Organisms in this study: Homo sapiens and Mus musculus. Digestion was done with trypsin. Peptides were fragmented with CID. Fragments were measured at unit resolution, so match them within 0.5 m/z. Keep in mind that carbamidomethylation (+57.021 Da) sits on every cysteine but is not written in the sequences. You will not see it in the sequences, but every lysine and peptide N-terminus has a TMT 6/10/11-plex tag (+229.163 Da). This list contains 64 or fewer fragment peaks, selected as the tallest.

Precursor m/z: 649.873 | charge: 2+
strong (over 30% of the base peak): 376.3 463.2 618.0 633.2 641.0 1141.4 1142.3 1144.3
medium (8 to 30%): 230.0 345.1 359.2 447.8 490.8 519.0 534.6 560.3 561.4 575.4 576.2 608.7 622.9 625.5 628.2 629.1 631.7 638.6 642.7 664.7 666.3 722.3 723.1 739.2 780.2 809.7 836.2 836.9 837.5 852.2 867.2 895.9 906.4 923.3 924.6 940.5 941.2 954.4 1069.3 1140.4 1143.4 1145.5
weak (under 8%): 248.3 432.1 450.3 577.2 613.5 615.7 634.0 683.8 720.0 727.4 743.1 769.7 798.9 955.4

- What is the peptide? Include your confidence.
  1. DSSFGLSK - secure, 99%

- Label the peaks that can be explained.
  parent-18(2+) 641.0; y_1 376.3; y_4 633.2; y_2 463.2; b_6 836.2; b_7 923.3; y_7 954.4; b_1 345.1; b_5 723.1; b_3 519.0; y_3 576.2; b_4 666.3; y_5 780.2; y_6 867.2; b_2 432.1; y_7 13C 955.4; y_4 13C 634.0

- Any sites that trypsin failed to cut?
  No.